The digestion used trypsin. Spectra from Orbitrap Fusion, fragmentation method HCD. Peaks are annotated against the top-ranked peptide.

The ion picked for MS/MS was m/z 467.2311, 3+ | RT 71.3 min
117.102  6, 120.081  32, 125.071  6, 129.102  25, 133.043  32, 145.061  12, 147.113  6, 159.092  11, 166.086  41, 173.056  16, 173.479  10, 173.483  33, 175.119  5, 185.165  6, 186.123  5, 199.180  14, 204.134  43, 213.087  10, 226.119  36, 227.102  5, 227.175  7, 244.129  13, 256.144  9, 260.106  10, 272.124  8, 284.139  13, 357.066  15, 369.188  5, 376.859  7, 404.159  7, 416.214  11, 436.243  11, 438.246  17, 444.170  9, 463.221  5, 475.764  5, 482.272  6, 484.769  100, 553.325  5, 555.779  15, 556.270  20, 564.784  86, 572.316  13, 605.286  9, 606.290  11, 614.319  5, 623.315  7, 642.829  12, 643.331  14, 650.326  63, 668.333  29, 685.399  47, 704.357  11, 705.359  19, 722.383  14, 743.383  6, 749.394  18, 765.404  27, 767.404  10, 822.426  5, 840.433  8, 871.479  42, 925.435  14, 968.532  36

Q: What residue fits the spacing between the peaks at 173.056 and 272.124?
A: The difference is 99.068, which corresponds to valine (V), residue mass 99.068.

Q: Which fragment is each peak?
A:
| m/z | ion |
|---|---|
| 147.113 | y1 +K |
| 204.134 | y2 +G |
| 416.214 | y4 +PD |
| 572.316 | y5 +R |
| 685.399 | y6 +L |
| 871.479 | y7 +W |
| 436.243 | y7++ |
| 968.532 | y8 +P |
| 484.769 | y8++ |
| 564.784 | y9++ +C(cam) |
| 376.859 | y9+++ |
| 614.319 | y10++ +V |
| 642.829 | y11++ +G |
| 173.056 | b2 +N(deam)G |
| 272.124 | b3 +V |
| 129.102 | y1-H2O |
| 186.123 | y2-H2O |
| 475.764 | y8-H2O++ |
| 555.779 | y9-H2O++ |
| 556.270 | y9-NH3++ |
| 145.061 | a2 |
| 244.129 | a3 |
| 213.087 | int(PD) |
| 256.144 | int(PW-CO) |
| 260.106 | int(VC(cam)) |
| 284.139 | int(PW) |
| 369.188 | int(RPD) |
| 444.170 | int(C(cam)PW) |
| 482.272 | int(LRPD) |
| 553.325 | int(PWLR) |
| 765.404 | int(PWLRPD) |
| 133.043 | immonium C(cam) |
| 159.092 | immonium W |
| 643.331 | y11++ isotope |

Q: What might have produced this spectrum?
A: N(deam)GVC(cam)PWLRPDGK
Estimated confidence: firm